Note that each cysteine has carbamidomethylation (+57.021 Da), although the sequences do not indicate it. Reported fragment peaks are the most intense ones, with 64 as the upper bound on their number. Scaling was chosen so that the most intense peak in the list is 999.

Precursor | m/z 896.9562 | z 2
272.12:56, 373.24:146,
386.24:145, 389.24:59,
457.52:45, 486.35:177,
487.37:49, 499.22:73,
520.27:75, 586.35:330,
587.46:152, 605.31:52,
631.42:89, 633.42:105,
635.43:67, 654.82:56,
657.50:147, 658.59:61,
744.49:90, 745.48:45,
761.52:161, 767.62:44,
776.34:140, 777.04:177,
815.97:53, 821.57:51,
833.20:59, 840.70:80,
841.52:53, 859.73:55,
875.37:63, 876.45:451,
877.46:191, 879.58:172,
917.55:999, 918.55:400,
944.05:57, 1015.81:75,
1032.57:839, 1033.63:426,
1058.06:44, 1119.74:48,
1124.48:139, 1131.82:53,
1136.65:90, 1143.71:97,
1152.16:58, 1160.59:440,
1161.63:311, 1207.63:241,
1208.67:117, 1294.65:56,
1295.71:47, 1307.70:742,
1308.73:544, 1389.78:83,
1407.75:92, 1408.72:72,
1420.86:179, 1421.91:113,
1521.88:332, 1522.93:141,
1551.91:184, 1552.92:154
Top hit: IQMIFQDPYASLNPR - 0.99
Chemical formula: C81H125N21O23S
Calculated monoisotopic mass: 1791.8978 Da
Mass error: +0.0 ppm
Share of listed intensity explained: 85%
Taxon: Staphylococcus aureus
Measured neutral mass: 1791.898 Da
Residues whose order the peaks leave open: P8-Y9, P14-R15
Fragment annotation: 272.12 y2 | 373.24 b3 | 386.24 y3 | 486.35 b4 | 487.37 b4 iso1 | 499.22 y4 | 586.35 y5 | 587.46 y5 iso1 | 605.31 a5 | 633.42 b5 | 657.50 y6 | 658.59 y6 iso1 | 744.49 b6-NH3 | 745.48 b6-NH3 iso1 | 761.52 b6 | 767.62 y13-H2O^2 | 776.34 y13^2 | 840.70 y14^2 | 876.45 b7 | 877.46 b7 iso1 | 917.55 y8 | 918.55 y8 iso1 | 1032.57 y9 | 1033.63 y9 iso1 | 1136.65 b9 | 1160.59 y10 | 1161.63 y10 iso1 | 1207.63 b10 | 1208.67 b10 iso1 | 1294.65 b11 | 1295.71 b11 iso1 | 1307.70 y11 | 1308.73 y11 iso1 | 1389.78 b12-H2O | 1407.75 b12 | 1408.72 b12 iso1 | 1420.86 y12 | 1421.91 y12 iso1 | 1521.88 b13 | 1522.93 b13 iso1 | 1551.91 y13 | 1552.92 y13 iso1

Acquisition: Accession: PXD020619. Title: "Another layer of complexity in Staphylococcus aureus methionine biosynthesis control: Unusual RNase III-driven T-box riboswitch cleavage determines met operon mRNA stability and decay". The biological source of the sample is Staphylococcus aureus subsp. aureus str. Newman. Sample details: strain: Newman; material: cells; medium: chemically defined medium without methionine; treatment: methionine addition after methionine deprivation; dose: 10 mM methionine. The sample was digested using trypsin. Fragment m/z values are accurate only to about 0.5.